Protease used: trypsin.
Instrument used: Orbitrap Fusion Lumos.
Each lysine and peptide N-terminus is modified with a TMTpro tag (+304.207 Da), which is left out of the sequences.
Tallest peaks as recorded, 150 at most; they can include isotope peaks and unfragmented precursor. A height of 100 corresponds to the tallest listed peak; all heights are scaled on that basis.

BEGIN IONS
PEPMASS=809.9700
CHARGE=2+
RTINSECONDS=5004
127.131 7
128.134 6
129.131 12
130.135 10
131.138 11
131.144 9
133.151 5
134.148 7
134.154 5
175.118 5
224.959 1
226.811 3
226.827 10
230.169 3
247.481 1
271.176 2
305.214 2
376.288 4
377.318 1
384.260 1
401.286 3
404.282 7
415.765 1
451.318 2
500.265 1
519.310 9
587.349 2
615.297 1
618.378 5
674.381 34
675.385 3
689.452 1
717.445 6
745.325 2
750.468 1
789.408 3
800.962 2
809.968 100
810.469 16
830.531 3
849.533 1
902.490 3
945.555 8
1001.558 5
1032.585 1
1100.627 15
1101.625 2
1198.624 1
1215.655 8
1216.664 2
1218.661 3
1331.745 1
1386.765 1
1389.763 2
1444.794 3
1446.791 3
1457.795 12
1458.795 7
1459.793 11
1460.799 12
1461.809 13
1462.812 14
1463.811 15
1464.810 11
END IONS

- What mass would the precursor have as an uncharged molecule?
  Mass (neutral) 1617.925 Da, computed as (m/z − 1.00728) × 2.

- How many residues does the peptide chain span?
  Length: 12 residues.

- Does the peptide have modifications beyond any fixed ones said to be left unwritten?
  No.

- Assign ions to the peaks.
  y1 = 175.118; y3 = 401.286; y5 = 587.349; y6 = 674.381; y7 = 789.408; y8 = 902.490; y9 = 1001.558; y10 = 1100.627; y11 = 1215.655; b1 = 404.282; b2 = 519.310; b3 = 618.378; b4 = 717.445; b5 = 830.531; b6 = 945.555; b7 = 1032.585; b9 = 1218.661; b10 = 1331.745; y2-NH3 = 271.176; y3-NH3 = 384.260; y11-NH3 = 1198.624; a1 = 376.288; a4 = 689.452; precursor-H2O++ = 800.962; precursor++ = 809.968; whole tag = 305.214; reporter ion = 127.131; reporter ion = 128.134; reporter ion = 129.131; reporter ion = 130.135; reporter ion = 131.138; reporter ion = 131.144; reporter ion = 133.151; reporter ion = 134.148; reporter ion = 134.154; y6 13C = 675.385; precursor++ 13C = 810.469; y10 13C = 1101.625; y11 13C = 1216.664

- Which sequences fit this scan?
  1) VDVVLDSGELLR - 99%